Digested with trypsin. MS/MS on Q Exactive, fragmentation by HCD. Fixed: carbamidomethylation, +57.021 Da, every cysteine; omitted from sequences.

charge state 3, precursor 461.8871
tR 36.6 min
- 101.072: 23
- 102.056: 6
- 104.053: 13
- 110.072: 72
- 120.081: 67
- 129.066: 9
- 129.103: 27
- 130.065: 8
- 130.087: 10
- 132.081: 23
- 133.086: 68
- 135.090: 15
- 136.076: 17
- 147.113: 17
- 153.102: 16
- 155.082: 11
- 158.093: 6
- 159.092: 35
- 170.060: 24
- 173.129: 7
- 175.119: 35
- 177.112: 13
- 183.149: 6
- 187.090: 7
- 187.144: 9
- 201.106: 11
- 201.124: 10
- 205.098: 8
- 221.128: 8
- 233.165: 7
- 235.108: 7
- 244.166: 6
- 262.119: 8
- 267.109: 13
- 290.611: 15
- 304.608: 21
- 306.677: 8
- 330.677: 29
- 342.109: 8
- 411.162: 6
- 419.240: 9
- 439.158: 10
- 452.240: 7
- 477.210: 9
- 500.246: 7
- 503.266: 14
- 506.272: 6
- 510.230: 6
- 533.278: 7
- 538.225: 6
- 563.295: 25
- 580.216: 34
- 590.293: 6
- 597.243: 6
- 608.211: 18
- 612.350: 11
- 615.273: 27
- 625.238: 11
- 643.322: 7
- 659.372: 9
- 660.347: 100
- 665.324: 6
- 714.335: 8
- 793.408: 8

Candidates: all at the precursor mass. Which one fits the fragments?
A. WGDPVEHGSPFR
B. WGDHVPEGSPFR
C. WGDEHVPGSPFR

Option C.

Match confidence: 99%
Annotated peaks: 660.347 [y6]; 110.072 [H immonium]; 120.081 [F immonium]; 159.092 [W immonium]; 175.119 [y1]; 330.677 [y6++]; 563.295 [y5]; 625.238 [b5]; 439.158 [internal-GDEH]; 419.240 [y3]; 643.322 [y6-NH3]; 597.243 [a5]; 506.272 [y4]; 102.056 [E immonium]; 158.093 [y1-NH3]